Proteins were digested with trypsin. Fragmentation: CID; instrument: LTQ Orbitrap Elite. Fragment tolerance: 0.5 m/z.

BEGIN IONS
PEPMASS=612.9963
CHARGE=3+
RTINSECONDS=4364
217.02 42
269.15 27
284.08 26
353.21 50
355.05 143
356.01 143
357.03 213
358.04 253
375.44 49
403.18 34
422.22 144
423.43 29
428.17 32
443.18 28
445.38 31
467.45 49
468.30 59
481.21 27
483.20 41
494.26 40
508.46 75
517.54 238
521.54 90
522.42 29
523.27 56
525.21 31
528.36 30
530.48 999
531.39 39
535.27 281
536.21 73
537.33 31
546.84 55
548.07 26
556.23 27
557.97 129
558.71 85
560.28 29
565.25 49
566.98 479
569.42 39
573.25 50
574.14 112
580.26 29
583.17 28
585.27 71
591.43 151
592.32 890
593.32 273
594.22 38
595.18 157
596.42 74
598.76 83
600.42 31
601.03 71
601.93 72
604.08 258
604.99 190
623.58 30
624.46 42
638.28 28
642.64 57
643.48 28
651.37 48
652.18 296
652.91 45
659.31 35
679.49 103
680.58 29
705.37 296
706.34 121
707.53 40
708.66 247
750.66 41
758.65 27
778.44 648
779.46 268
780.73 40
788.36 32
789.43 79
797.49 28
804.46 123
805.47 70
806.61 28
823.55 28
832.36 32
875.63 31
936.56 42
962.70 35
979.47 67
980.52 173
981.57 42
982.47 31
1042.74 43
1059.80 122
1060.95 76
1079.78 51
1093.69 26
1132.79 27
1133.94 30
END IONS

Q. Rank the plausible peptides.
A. VHIANSGVPSAVIGIC(cam)SR (confidence 0.99)

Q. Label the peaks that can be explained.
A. [(422.22, "y3"), (517.54, "b11(2+)"), (521.54, "y10-H2O(2+)"), (530.48, "y10(2+)"), (535.27, "y4"), (536.21, "y4 M+1"), (557.97, "b12-H2O(2+)"), (566.98, "b12(2+)"), (592.32, "y5"), (593.32, "y5 M+1"), (652.18, "b14(2+) or y13(2+)"), (679.49, "b7"), (680.58, "b7 M+1"), (705.37, "y6"), (706.34, "y6 M+1"), (708.66, "b15(2+)"), (778.44, "b8"), (779.46, "b8 M+1"), (804.46, "y7"), (805.47, "y7 M+1")]

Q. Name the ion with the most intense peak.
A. m/z 530.48, ion y10(2+), the last 10 residues (PSAVIGICSR), charge 2+.

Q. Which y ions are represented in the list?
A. y3, y4, y5, y6, y7 and y10.

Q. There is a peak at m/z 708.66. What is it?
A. m/z 708.66 is labelled b15(2+), which refers to the first 15 residues (VHIANSGVPSAVIGI), charge 2+.